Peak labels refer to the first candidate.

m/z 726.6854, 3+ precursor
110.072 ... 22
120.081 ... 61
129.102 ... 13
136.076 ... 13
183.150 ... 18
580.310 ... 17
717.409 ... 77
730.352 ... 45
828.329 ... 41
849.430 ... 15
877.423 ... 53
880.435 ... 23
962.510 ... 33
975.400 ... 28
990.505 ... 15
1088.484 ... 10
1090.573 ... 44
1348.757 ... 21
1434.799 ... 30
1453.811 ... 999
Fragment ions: 580.31 y5 | 880.44 y7 +YH | 1090.57 y9 +PI | 828.33 b6 | 975.40 b7 +F | 1088.48 b8 +L | 129.10 y1-H2O | 730.35 b6-H3PO4 | 877.42 b7-H3PO4 | 990.51 b8-H3PO4 | 110.07 imm(H) | 120.08 imm(F) | 136.08 imm(Y)
Matches:
1. RVS[Phospho]FEEFLPIYHSAFQK - very likely
Modified residues: phosphorylation on S3
Chemical formula: C100H145N24O29P
Share of listed intensity explained: 24%
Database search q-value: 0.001
Protein's organism: Exaiptasia diaphana
Neutral mass: 2177.034 Da
Stretches of unproven order: R1-E6, P9-I10, Y11-H12, S13-K17

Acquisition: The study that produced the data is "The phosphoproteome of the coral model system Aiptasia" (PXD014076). Sample origin: Exaiptasia diaphana. Conditions of this sample: material: whole anemones; extract: TiO2 phosphopeptide enrichment after high pH fractionation. The proteins had been digested by trypsin. Processing: isotope clusters collapsed and converted to charge 1; other peaks left as measured.